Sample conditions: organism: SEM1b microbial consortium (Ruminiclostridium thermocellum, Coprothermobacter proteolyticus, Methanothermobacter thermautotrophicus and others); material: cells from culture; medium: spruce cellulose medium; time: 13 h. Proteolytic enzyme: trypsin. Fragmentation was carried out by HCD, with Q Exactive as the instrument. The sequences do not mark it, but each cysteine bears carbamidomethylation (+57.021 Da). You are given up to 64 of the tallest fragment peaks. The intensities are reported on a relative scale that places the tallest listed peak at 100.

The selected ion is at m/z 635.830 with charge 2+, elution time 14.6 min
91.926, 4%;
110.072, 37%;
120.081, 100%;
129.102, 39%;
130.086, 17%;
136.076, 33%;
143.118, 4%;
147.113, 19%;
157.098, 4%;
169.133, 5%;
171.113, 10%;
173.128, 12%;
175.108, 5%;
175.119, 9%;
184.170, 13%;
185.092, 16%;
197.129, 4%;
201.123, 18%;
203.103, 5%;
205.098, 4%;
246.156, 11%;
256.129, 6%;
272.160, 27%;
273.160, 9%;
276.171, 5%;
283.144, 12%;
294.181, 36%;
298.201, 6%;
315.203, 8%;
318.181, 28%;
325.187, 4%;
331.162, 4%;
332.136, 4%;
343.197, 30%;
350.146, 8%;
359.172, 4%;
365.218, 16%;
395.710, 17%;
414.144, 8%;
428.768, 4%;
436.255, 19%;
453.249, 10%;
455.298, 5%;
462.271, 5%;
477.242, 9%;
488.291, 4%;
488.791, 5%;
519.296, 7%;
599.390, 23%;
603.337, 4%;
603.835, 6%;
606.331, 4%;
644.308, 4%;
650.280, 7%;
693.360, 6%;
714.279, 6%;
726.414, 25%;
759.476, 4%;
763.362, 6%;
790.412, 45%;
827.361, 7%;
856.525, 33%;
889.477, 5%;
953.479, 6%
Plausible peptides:
- IGFYPSSPM[Oxidation]KK (prob. 99%)
Mods: oxidation on M9
Formula: C59H91N13O16S
Monoisotopic mass: 1269.6427 Da
Backbone bonds with an ion: 7 of 10
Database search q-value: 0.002
Organism: Methanothermobacter thermautotrophicus
Neutral mass: 1269.645 Da
Fragment matches:
147.11 → y1
519.30 → y4
606.33 → y5
693.36 → y6
790.41 → y7
395.71 → y7(2+)
953.48 → y8
477.24 → y8(2+)
171.11 → b2
318.18 → b3
129.10 → y1-H2O
130.09 → y1-NH3
455.30 → y4-CH4SO
726.41 → y7-CH4SO
889.48 → y8-CH4SO
143.12 → a2
644.31 → PSSPM[Oxidation]K internal
120.08 → immonium F
136.08 → immonium Y